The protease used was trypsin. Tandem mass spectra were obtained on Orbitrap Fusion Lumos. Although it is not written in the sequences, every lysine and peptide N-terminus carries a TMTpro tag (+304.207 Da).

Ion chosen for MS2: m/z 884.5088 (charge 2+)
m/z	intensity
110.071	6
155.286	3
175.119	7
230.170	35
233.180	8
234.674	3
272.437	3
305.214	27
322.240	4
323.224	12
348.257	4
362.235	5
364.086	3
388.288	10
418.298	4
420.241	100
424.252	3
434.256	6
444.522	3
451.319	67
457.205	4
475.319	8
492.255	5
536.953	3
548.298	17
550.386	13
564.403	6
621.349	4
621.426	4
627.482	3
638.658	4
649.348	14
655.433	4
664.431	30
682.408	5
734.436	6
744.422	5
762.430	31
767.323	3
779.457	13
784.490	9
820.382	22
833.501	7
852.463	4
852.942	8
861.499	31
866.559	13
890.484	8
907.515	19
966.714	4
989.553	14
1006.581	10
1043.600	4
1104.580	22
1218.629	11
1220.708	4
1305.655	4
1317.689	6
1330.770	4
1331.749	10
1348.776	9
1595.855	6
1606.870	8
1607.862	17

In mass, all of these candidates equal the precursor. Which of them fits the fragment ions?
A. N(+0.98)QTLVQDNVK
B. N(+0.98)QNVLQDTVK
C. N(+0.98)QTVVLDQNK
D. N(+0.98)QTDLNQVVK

Option A, N(+0.98)QTLVQDNVK. Matches among the b and y ions: 17 for A, 8 for B, 7 for C and 9 for D.

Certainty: near certain, 99%
Annotated peaks: 451.32 y1; 550.39 y2; 664.43 y3; 779.46 y4; 907.52 y5; 1006.58 y6; 1220.71 y8; 1348.78 y9; 420.24 b1; 548.30 b2; 649.35 b3; 762.43 b4; 861.50 b5; 989.55 b6; 1104.58 b7; 1218.63 b8; 1317.69 b9; 890.48 y5-NH3; 1330.77 y9-H2O; 1331.75 y9-NH3; 744.42 b4-H2O; 621.35 a3; 734.44 a4; 833.50 a5; 457.21 int(VQDN); 305.21 whole tag